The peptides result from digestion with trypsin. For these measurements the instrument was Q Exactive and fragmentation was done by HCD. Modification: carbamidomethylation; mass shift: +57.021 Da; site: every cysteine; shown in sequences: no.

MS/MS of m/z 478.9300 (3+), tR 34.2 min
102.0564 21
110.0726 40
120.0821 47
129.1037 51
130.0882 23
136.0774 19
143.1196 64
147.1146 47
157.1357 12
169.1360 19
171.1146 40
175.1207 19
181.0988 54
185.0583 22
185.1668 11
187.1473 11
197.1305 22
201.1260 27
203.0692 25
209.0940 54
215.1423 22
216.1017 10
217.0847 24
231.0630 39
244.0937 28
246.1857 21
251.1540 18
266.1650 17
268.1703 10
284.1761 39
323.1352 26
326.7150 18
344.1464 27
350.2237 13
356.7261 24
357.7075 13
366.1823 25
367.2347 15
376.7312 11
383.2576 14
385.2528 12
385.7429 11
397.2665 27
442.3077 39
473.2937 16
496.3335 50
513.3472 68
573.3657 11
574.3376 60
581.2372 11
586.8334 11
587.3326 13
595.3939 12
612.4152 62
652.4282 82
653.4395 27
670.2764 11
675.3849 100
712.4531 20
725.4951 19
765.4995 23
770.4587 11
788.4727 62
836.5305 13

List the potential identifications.
EPNEEALGVVLHK (99%)

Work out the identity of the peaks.
mz,ion
102.0564,a1
110.0726,H immonium
129.1037,y1-H2O
130.0882,y1-NH3
147.1146,y1
209.0940,b2-H2O
266.1650,y2-H2O
284.1761,y2
323.1352,b3-H2O
326.7150,y6^2+
350.2237,internal VLH
383.2576,y7^2+
397.2665,y3
496.3335,y4
581.2372,b5-H2O
595.3939,y5
652.4282,y6
670.2764,b6
765.4995,y7

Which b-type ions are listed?
b6.